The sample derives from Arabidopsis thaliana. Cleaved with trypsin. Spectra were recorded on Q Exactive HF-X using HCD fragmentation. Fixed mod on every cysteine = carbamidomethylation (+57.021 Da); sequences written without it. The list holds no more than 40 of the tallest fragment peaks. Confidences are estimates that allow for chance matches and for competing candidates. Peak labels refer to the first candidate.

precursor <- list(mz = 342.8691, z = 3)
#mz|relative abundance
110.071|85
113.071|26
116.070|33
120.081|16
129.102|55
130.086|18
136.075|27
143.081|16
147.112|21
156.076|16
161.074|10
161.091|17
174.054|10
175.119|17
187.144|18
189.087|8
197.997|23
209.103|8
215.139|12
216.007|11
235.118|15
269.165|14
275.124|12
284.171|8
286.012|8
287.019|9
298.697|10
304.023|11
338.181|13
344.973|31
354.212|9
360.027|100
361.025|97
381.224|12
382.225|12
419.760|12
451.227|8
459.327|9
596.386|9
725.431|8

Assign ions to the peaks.
147.112 y1
459.327 y4
596.386 y5
298.697 y5++
725.431 y6
419.760 y7++
189.087 b2
129.102 y1-H2O
130.086 y1-NH3
354.212 y6-H2O++
161.091 a2
451.227 internal-LEHA
110.071 imm(H)

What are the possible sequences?
1) STLEHALKK (99%)

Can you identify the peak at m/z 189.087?
m/z 189.087, ion b2, the first 2 residues (ST), charge 1+.

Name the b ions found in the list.
b2.

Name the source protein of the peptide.
Outer envelope pore protein 16-1, chloroplastic (OEP161, Q9ZV24), residues 61 to 69.